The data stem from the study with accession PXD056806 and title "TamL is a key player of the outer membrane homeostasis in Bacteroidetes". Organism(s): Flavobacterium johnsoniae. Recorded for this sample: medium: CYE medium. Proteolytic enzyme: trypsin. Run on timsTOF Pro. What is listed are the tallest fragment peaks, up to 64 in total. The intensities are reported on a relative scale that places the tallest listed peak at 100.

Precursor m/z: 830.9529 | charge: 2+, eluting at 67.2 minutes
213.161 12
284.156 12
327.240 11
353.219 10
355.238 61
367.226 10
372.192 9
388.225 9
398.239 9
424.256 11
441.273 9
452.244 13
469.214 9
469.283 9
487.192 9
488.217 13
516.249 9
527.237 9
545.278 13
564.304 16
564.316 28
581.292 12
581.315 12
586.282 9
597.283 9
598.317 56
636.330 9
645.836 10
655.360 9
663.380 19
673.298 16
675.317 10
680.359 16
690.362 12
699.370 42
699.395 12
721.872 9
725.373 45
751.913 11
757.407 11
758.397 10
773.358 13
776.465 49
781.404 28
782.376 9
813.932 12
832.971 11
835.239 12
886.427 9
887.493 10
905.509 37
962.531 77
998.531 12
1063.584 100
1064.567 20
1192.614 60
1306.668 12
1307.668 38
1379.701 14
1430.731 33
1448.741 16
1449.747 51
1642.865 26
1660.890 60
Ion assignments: y5 = 564.316, y6 = 663.380, y7 = 776.465, y8 = 905.509, y9 = 962.531, y10 = 1063.584, y11 = 1192.614, y12 = 1306.668, y14 = 1448.741, y15++ = 781.404, b2 = 213.161, b4 = 355.238, b5 = 469.283, b6 = 598.317, b7 = 699.370, b10 = 998.531, y8-H2O = 887.493, y13-H2O++ = 680.359, y14-H2O = 1430.731, b5-NH3 = 452.244, b6-NH3 = 581.292, a4 = 327.240, prec = 1660.890
Ranking:
1. VIAANETGEIVNGFVK	confident
Molecular formula: C74H121N19O24; Monoisotopic mass: 1659.8832 Da; Share of listed intensity explained: 58%; Bond coverage: 10 of 15; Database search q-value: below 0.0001